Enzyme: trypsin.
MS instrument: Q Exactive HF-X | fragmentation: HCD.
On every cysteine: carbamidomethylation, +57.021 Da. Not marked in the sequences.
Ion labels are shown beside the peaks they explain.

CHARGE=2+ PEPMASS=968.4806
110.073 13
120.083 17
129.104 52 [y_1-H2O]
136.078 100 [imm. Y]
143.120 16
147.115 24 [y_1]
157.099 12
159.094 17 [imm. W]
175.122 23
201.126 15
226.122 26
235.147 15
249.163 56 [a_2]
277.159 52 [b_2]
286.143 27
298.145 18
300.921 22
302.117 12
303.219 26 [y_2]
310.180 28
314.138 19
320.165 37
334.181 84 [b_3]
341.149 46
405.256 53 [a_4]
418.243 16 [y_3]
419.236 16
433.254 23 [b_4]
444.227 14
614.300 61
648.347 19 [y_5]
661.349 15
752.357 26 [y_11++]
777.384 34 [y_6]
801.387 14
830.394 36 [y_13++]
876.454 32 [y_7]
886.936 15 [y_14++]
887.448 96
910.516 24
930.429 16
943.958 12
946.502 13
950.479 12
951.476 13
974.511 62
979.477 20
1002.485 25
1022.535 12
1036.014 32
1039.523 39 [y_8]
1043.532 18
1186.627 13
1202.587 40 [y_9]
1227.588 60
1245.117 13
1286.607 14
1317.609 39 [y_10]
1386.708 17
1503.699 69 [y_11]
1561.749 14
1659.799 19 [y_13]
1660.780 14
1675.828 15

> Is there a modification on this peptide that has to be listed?
Negative.

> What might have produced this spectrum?
YLGVWDYYVETEDRK (probable, 90%)

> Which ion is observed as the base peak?
It is imm. Y at m/z 136.078: the immonium ion of tyrosine.